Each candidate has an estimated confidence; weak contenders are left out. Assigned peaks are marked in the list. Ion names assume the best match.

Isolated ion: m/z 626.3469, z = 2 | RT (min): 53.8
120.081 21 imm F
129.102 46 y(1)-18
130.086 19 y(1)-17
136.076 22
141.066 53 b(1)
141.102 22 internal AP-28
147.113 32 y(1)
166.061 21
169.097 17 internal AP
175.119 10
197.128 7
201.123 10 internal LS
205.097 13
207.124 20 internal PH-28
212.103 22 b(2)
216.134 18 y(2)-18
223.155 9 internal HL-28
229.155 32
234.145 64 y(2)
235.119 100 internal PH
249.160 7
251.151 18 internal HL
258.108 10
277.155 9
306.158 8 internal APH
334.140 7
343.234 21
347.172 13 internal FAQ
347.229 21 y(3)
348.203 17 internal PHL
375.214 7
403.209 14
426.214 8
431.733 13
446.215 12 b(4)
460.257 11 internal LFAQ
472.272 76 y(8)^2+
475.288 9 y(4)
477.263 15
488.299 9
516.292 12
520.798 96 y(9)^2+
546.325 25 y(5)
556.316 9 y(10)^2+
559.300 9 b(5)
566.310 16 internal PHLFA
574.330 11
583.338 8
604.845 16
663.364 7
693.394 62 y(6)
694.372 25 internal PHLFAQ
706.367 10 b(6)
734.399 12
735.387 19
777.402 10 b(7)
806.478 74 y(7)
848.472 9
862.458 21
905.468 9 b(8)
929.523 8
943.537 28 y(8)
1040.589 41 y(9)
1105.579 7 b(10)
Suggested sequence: [Carbamyl]-PAPHLFAQLSK (confidence 0.99)
Formula: C58H90N16O15 | Calculated mass: 1250.6772 Da | Mass error: +1.7 ppm | Explained intensity: 75% | Cleavages seen: 10 of 10 | Source protein: CCR4-NOT transcription complex subunit 1 (CNOT1, A5YKK6) | Protein positions: 107-117 | Protein's organism: Homo sapiens | Measured neutral mass: 1250.679 Da | Order taken from the database: none

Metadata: Derived from Homo sapiens. The protein sample was treated with trypsin for digestion. Fragment ions were generated by HCD.